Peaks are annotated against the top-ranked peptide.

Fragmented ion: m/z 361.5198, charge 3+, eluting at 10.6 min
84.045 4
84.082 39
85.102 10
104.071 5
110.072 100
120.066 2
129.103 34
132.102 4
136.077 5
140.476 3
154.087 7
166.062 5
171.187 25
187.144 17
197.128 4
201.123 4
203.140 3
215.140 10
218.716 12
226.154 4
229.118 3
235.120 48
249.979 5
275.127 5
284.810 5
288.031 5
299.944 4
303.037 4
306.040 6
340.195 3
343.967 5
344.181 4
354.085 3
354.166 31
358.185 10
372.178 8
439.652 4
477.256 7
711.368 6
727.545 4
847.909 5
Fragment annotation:
  132.102 y1
  203.140 y2
  340.195 y3
  477.256 y4
  711.368 y6
  235.120 b2
  372.178 b3
  354.166 b3-H2O
  344.181 a3
  275.127 internal HH
  110.072 imm(H)
Sequences that fit:
  HPHPHHHAL (confidence 0.98)
Modified residues: none
Molecular formula: C49H67N19O10
Calculated mass: 1081.5318 Da
Bond coverage: 6 of 8
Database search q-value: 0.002
Species: Homo sapiens
Measured neutral mass: 1081.538 Da

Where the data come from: The sample is from Homo sapiens. Sample conditions: extract: MHC class I immunoprecipitated peptides. The peptides were not produced by a protease digestion step. Mass spectrometer: orbitrap.